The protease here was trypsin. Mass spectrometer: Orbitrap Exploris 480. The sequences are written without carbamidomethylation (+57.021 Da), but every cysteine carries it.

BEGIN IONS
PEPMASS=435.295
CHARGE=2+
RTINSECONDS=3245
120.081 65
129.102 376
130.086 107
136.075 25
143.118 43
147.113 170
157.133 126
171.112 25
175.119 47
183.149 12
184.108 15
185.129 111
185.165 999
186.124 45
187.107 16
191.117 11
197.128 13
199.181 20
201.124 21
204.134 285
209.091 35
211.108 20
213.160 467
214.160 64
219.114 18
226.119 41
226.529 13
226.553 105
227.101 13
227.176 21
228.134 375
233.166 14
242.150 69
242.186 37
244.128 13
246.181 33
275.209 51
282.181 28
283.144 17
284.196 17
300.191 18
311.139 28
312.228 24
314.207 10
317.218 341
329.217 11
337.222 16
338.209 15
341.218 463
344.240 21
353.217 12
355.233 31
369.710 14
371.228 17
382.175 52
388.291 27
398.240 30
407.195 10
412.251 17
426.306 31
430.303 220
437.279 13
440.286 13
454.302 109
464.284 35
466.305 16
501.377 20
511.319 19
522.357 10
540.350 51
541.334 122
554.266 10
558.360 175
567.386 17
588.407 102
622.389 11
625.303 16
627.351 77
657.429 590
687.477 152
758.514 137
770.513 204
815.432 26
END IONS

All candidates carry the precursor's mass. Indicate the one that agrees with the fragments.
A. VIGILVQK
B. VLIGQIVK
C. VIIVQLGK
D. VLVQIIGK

Which one? D, VLVQIIGK.

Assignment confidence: almost certain
Fragment matches:
129.102 y1-18
130.086 y1-17
143.118 int. IG-28
147.113 y1
171.112 int. IG
185.165 a2
186.124 y2-18
187.107 y2-17
199.181 int. II-28
204.134 y2
213.160 b2
214.160 b2 M+1
227.176 int. II
228.134 int. VQ
242.150 int. QI
284.196 int. IIG
300.191 y3-17
312.228 b3
317.218 y3
329.217 y6(2+)
341.218 int. LVQ
355.233 int. QII
430.303 y4
440.286 b4
454.302 int. LVQI
541.334 y5-17
558.360 y5
657.429 y6
770.513 y7